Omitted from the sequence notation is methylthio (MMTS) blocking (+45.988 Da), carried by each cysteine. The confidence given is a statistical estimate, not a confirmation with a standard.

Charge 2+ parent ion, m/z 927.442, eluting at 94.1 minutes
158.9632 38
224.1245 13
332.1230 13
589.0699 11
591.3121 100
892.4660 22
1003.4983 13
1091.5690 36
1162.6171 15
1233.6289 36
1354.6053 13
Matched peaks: 591.3121 is y5 | 892.4660 is y8 +TSL | 1091.5690 is y10 +AQ | 1162.6171 is y11 +A | 1233.6289 is y12 +A | 1003.4983 is y9-NH3
Shortlist:
1. SDTDTTAAAQTSLPFAEK (fairly high)
Molecular formula: C78H124N20O32
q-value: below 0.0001
From protein: Epsin-5 (ENT5, Q03769)
Species: Saccharomyces cerevisiae

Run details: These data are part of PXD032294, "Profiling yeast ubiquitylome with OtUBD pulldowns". Derived from Saccharomyces cerevisiae. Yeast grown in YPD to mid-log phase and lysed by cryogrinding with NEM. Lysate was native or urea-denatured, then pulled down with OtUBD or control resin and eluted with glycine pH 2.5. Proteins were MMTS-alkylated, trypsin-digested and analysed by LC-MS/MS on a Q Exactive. Sample conditions: material: whole cell lysate, affinity pulldown eluate; medium: YPD; time: mid-exponential phase. Proteins were cut into peptides with trypsin. Note that the instrument was Q Exactive.